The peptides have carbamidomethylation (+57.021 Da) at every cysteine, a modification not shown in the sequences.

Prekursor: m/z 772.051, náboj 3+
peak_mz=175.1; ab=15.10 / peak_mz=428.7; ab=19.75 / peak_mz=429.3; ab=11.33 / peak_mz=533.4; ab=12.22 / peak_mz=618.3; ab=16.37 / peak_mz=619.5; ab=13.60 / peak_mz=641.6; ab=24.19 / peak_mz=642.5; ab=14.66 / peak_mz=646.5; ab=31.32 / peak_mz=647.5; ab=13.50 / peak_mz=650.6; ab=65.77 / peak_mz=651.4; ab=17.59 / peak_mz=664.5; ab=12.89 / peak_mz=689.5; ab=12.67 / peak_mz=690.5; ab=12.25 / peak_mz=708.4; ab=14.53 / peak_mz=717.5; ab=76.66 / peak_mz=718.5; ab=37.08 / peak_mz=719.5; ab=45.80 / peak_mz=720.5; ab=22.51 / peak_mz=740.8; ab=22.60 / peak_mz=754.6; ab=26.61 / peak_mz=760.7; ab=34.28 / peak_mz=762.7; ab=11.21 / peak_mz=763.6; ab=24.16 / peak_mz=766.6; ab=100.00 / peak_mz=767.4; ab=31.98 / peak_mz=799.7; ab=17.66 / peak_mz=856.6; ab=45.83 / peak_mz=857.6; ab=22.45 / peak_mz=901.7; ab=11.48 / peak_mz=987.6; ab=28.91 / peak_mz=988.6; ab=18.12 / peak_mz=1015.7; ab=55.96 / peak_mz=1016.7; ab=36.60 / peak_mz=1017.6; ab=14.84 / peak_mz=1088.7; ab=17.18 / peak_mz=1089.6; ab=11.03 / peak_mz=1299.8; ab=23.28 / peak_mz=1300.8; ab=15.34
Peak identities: 175.1 [y1]; 533.4 [b5]; 618.3 [y5]; 641.6 [y11-H2O^2+]; 646.5 [b6]; 647.5 [b6 isotope]; 650.6 [y11^2+]; 664.5 [b13^2+]; 689.5 [a7]; 717.5 [b7]; 718.5 [b7 isotope]; 719.5 [y6]; 720.5 [y6 isotope]; 799.7 [y14^2+]; 856.6 [y7]; 857.6 [y7 isotope]; 901.7 [b9]; 987.6 [y8]; 988.6 [y8 isotope]; 1015.7 [b10]; 1016.7 [b10 isotope]; 1088.7 [y9]; 1089.6 [y9 isotope]; 1299.8 [y11]; 1300.8 [y11 isotope]
Best candidate: RYAAALAPSNPNTMHTVQSER - confident
Theoretical neutral mass: 2313.1284 Da | Intensity explained: 65% | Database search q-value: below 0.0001 | Source protein: Sjogren's syndrome/scleroderma autoantigen 1 (Autoantigen p27) protein (TGME49_212260, S8GEK6) | Precursor neutral mass: 2313.131 Da | Stretches of unproven order: R1-A5, P8-S9, P11-N12, V17-E20

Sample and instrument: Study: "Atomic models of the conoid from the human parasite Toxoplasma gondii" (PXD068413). Organism: Toxoplasma gondii. The protease used was trypsin. Data acquired on Orbitrap Eclipse. Fragments were measured at unit resolution, so match them within 0.5 m/z.